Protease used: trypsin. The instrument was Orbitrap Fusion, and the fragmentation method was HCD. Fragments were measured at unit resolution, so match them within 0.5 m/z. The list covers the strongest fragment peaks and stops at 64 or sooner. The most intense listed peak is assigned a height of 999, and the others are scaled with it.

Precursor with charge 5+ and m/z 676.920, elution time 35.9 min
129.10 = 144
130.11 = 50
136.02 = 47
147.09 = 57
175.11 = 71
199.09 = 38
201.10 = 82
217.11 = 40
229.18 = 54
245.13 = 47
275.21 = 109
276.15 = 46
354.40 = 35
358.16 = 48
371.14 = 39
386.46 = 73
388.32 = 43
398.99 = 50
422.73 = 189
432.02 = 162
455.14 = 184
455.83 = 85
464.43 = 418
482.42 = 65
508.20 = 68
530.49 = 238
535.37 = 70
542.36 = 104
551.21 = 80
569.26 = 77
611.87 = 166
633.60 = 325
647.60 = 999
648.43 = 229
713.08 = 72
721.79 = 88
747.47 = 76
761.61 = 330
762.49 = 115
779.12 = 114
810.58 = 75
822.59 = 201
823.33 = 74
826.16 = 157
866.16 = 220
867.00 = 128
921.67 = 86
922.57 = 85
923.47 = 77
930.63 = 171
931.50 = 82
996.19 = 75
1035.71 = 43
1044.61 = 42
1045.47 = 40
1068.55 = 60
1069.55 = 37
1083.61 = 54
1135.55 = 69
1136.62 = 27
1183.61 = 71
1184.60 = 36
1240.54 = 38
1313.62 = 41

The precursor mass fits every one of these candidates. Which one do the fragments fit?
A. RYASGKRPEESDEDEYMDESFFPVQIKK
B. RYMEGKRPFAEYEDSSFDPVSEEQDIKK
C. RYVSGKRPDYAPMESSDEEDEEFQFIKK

C

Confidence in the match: very high, 99%
Fragment ions: a1 or y1-H2O (129.10), immonium Y (136.02), y1 (147.09), y2 (275.21), y3 (388.32), b9^2 (530.49), y4 (535.37), b14^3 (551.21), b10^2 (611.87), b11^2 or b17^3 (647.60), y11^2 (721.79), b13^2 (761.61), y12^2 (779.12), y6 (810.58), y13^2 (822.59), b14^2 (826.16), y14^2 (866.16), y15-H2O^2 or y7-H2O (921.67), y15^2 (930.63), y16^2 (996.19), y17^2 (1044.61), y8 (1068.55), y8 isotope (1069.55), y9 (1183.61), y9 isotope (1184.60)